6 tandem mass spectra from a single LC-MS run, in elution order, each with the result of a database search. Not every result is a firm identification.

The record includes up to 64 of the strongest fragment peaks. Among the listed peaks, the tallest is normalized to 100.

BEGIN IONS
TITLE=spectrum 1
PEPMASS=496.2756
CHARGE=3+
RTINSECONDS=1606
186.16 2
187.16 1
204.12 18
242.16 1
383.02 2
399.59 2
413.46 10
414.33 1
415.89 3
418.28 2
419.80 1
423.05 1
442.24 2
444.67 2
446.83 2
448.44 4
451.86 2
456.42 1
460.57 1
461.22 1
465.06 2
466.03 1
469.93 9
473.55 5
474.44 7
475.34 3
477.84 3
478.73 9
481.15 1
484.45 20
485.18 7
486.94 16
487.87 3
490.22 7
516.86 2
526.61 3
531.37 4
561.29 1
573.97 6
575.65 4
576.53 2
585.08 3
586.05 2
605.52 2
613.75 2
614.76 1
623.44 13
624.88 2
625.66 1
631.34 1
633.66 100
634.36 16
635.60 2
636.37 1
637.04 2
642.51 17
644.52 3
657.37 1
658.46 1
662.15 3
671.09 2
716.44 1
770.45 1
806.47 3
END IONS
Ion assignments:
186.16	y2-H2O
204.12	y2
413.46	b7-H2O++
448.44	y8++
469.93	b8-H2O++
478.73	b8++
516.86	y9++
531.37	y5
573.97	y10++
585.08	b10++
623.44	y11++
633.66	b11-H2O++
642.51	b11++
644.52	y6
Putative IDs: {"QLVNHGH(cam)ILVDGK": "70%", "QLVNH(cam)GHILVDGK": "20%"}
The site of the modification is ambiguous.
Source protein: Small ribosomal subunit protein uS4 (rpsD, A6QHQ3); Precursor neutral mass: 1485.805 Da

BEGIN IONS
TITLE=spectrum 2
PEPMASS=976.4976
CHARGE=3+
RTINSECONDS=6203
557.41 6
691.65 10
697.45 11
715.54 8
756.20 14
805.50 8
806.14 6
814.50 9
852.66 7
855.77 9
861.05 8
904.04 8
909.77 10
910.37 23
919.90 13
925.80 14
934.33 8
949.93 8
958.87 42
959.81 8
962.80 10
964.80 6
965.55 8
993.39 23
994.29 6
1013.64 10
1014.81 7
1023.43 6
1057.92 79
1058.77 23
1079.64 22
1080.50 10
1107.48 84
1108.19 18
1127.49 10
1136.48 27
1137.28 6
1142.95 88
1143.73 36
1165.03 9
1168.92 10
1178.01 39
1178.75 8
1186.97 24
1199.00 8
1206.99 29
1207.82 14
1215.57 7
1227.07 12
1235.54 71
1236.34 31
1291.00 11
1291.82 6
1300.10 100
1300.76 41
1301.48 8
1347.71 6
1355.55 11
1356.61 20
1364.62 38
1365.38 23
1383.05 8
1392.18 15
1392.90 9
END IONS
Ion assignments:
691.65	y13++
715.54	b7
756.20	y14++
805.50	y15++
814.50	b8
919.90	y17++
993.39	y18++
1057.92	y19++
1107.48	y20++
1142.95	y21++
1206.99	b23++ or y22++
1235.54	y23++
1300.10	y24++
1364.62	y25++
Putative IDs: {"SLEEGQAVEFEVVEGDRGPQAANVVK(cam)L": "30%", "SLEEGQAVEFEVVEGD(cam)RGPQAANVVKL": "20%", "SLEEGQAVEFEVVE(cam)GDRGPQAANVVKL": "10%"}
The site of the modification is ambiguous.
Precursor neutral mass: 2926.471 Da

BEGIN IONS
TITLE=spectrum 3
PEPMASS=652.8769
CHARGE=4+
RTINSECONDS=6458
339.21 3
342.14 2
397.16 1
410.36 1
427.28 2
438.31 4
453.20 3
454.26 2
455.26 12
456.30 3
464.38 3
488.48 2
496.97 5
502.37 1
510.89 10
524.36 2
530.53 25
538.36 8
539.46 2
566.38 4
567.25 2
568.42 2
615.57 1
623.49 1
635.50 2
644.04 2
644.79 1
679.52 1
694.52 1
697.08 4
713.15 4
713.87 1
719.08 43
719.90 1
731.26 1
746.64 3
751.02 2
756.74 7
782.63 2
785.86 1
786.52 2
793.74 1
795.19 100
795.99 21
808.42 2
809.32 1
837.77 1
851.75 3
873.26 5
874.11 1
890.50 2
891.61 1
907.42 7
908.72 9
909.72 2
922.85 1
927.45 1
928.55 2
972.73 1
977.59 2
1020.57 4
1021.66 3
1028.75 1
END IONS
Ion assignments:
438.31	b5-NH3
455.26	b5
456.30	b5 isotope
510.89	b10++
530.53	y15+++
697.08	y13++
719.08	y20+++
746.64	y14++
795.19	y15++
851.75	y16++
890.50	b9-NH3
891.61	b9-NH3 isotope
907.42	b9
908.72	y17++
1020.57	b10
1021.66	b10 isotope
Putative IDs: {"VGNALPLQNIPVGTVVHN(deam)IELKPGK": "75%"}
Precursor neutral mass: 2607.478 Da

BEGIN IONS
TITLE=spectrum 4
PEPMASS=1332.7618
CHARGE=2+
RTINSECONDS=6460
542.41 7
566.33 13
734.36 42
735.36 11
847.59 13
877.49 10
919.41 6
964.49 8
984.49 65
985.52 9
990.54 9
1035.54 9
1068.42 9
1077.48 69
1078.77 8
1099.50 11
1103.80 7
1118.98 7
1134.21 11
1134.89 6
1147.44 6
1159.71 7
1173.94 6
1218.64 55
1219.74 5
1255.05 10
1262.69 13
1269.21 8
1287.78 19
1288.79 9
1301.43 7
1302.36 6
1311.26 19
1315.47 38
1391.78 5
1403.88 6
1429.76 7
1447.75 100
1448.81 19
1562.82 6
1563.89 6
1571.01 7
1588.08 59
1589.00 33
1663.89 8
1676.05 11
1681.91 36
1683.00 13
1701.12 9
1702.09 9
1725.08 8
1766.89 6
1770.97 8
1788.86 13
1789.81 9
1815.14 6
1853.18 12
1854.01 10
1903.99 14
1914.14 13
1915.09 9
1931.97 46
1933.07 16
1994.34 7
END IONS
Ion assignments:
542.41	y5
964.49	b9
1035.54	y9
1077.48	b10
1255.05	y24++
1391.78	y13
1588.08	y15
1589.00	y15 isotope
1701.12	y16
1702.09	y16 isotope
1766.89	b17
1815.14	y17
Putative IDs: {"(cam)-VGNALPLQNIPVGTVVHNIELKPGK": "30%"}
Precursor neutral mass: 2663.509 Da

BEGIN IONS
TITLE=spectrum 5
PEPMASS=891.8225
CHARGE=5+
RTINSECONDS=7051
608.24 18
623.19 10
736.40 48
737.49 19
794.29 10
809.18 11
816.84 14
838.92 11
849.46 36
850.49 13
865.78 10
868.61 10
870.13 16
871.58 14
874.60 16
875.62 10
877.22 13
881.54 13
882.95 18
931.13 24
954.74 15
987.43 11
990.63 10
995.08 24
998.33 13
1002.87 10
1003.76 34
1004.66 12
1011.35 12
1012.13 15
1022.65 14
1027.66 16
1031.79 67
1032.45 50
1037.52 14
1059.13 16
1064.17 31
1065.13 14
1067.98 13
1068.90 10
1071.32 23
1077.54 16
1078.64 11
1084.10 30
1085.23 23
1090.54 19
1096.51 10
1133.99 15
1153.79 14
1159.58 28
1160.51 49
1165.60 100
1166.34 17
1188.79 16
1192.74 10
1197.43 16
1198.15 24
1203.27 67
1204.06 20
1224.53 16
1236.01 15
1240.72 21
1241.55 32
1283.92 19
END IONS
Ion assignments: nothing assigned
Putative IDs: unknown
Precursor neutral mass: 4454.076 Da

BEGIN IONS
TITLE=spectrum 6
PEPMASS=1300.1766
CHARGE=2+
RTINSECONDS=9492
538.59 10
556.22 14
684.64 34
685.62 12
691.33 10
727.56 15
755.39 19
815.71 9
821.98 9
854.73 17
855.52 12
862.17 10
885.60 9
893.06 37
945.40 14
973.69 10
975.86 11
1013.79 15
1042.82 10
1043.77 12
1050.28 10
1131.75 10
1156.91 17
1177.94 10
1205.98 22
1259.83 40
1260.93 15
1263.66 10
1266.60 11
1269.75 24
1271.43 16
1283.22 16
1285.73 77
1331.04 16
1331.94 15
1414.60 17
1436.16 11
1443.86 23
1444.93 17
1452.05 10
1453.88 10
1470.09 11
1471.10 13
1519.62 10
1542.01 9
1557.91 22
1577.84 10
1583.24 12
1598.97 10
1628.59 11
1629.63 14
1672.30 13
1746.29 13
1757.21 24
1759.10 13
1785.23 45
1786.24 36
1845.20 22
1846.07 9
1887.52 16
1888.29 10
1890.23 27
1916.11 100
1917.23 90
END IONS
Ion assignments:
684.64	y6
685.62	y6 isotope
727.56	a7
755.39	b7
815.71	y7
854.73	b8
893.06	b16++
973.69	a9
1042.82	y9
1156.91	y10
1177.94	b21++
1259.83	b11
1260.93	b11 isotope
1269.75	y11
1443.86	b13
1444.93	b13 isotope
1452.05	y13-H2O
1470.09	y13
1471.10	y13 isotope
1557.91	b14
1598.97	y14
1746.29	y15
1785.23	b16
1786.24	b16 isotope
1845.20	y16
1846.07	y16 isotope
1916.11	b17
1917.23	b17 isotope
Putative IDs: {"(+26)-SGRDALEVFEEAINNIMPVLEVK": "70%"}
Precursor neutral mass: 2598.339 Da

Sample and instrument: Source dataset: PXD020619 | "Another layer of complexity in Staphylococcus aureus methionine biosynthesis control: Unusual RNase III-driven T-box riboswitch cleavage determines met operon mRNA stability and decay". Sample organism: Staphylococcus aureus subsp. aureus str. Newman. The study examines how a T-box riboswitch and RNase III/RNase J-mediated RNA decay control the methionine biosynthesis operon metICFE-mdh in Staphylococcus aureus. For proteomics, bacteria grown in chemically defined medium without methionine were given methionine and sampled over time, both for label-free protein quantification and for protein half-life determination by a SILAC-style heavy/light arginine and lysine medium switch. Recorded for this sample: strain: Newman; material: cells; medium: chemically defined medium without methionine; treatment: methionine addition after methionine deprivation; dose: 10 mM methionine; time: 60 min after methionine addition; method: Orbitrap Elite, label-free. The protein sample was treated with trypsin for digestion. How were the ions fragmented? By CID. Fragment tolerance: 0.5 m/z.